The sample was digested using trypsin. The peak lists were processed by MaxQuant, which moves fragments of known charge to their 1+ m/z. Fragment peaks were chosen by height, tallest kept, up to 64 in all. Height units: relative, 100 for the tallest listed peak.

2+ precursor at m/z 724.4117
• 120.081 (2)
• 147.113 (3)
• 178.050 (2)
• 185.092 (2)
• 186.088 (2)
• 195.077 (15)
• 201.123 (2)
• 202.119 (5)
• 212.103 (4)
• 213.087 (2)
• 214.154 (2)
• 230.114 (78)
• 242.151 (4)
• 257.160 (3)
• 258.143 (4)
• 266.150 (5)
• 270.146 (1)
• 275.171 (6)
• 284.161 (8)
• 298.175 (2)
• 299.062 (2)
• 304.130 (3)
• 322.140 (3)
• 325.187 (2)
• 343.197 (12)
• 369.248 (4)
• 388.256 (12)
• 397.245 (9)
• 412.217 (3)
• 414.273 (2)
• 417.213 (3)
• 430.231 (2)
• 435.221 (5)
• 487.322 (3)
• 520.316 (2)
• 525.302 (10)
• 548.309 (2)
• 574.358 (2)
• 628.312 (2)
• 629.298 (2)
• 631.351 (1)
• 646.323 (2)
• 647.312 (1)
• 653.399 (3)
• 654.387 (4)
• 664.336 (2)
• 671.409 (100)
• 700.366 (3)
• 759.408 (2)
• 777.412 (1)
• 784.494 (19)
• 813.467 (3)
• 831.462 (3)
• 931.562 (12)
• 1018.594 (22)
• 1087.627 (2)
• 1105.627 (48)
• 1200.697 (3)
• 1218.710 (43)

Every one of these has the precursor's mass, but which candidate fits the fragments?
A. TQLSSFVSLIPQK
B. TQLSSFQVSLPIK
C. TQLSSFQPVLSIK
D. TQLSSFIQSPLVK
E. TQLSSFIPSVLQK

E: TQLSSFIPSVLQK. A count of matched b and y ions gives 11 for A, 10 for B, 10 for C, 12 for D and 16 for E.

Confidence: 99%
Peak annotations: immonium F at 120.081, y1+ at 147.113, PS internal at 185.092, LS internal at 201.123, a2+ at 202.119, b2-H2O+ at 212.103, b2-NH3+ at 213.087, QL-CO internal at 214.154, b2+ at 230.114, QL internal at 242.151, y2-H2O+ at 257.160, y2-NH3+ at 258.143, PSV-H2O internal at 266.150, y2+ at 275.171, PSV internal at 284.161, IPS internal at 298.175, SSF-H2O internal at 304.130, SSF internal at 322.140, b3-H2O+ at 325.187, b3+ at 343.197, y3+ at 388.256, IPSV internal at 397.245, b4-H2O+ at 412.217, b4+ at 430.231, LSSF internal at 435.221, y4+ at 487.322, PSVLQ internal at 525.302, y5+ at 574.358, b6-H2O+ at 646.323, y6-H2O+ at 653.399, y6-NH3+ at 654.387, b6+ at 664.336, y6+ at 671.409, b7-H2O+ at 759.408, b7+ at 777.412, y7+ at 784.494, y8+ at 931.562, y9+ at 1018.594, y10+ at 1105.627, y11-H2O+ at 1200.697, y11+ at 1218.710